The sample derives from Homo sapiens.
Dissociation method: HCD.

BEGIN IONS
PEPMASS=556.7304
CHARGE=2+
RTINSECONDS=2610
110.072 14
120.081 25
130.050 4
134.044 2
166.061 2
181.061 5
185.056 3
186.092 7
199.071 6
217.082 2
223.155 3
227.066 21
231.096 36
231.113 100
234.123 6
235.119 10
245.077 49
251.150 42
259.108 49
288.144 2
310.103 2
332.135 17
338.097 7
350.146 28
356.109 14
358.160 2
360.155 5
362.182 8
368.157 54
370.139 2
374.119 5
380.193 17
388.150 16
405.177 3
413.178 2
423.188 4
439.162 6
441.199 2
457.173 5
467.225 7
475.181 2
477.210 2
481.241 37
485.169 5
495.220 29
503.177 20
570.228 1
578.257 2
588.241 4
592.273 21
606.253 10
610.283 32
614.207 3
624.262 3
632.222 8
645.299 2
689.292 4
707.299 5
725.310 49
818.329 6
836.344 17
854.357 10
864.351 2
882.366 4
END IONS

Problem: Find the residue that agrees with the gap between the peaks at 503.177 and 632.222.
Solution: The interval measures 129.045 and matches glutamate (E), residue mass 129.043.

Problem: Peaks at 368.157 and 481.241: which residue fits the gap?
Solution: The gap equals 113.084 and corresponds to leucine or isoleucine (L/I), which has a residue mass of 113.084.

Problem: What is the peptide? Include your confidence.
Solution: (pyro)-QFEDELHPD (very strong)

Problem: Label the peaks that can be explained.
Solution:
  110.072 immonium H
  120.081 immonium F
  134.044 y_1
  217.082 internal ED-CO
  223.155 internal LH-CO
  227.066 internal ED-H2O
  231.096 y_2
  231.113 a_2
  235.119 internal HP
  245.077 internal ED
  251.150 internal LH
  259.108 b_2
  350.146 y_3-H2O
  356.109 internal EDE-H2O
  358.160 internal DEL
  360.155 a_3
  362.182 internal ELH-H2O
  368.157 y_3
  370.139 b_3-H2O
  374.119 internal EDE
  380.193 internal ELH
  388.150 b_3
  475.181 a_4
  481.241 y_4
  485.169 b_4-H2O
  495.220 internal DELH
  503.177 b_4
  592.273 y_5-H2O
  610.283 y_5
  614.207 b_5-H2O
  632.222 b_5
  707.299 y_6-H2O
  725.310 y_6
  836.344 y_7-H2O
  854.357 y_7
  864.351 b_7-H2O
  882.366 b_7

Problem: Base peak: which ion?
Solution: For m/z 231.113, the assignment is a_2: the first 2 residues (QF), charge 1+, minus CO.

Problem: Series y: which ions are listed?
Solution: y1, y2, y3, y4, y5, y6 and y7.

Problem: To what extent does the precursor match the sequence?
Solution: That is an error of +0.4 ppm, since the calculated m/z is 556.7302.